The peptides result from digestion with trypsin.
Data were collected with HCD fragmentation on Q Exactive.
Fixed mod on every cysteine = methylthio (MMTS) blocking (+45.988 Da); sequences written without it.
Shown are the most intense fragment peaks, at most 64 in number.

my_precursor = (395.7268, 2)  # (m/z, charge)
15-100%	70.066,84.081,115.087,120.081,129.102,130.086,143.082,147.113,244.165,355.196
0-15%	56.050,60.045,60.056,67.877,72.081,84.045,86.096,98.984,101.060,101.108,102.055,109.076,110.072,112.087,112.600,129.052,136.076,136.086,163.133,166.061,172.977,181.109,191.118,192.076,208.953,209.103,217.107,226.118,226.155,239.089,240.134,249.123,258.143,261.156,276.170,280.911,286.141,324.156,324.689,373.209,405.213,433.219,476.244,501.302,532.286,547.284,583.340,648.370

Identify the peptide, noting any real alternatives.
AAFKEPK
Estimated confidence: 0.99
Alternative assignments: none found

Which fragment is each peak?
immonium P	70.066
immonium E-H2O	84.045
immonium K-NH3	84.081
immonium K	101.108
immonium E	102.055
a2	115.087
immonium F	120.081
y1-H2O	129.102
y1-NH3	130.086
b2	143.082
y1	147.113
y2-H2O	226.155
KE-H2O internal	240.134
y2	244.165
KE internal	258.143
FK internal	276.170
y5²⁺	324.689
y3-H2O	355.196
y3	373.209
FKE internal	405.213
y4	501.302
b5	547.284
y5	648.370

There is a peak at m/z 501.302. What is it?
The peak at m/z 501.302 comes from y4, that is, the last 4 residues (KEPK), charge 1+.

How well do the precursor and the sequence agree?
The theoretical value, m/z 395.7265, yields a relative error of +0.7 ppm.

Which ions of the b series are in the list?
b2 and b5.

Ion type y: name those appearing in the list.
y1, y2, y3, y4 and y5.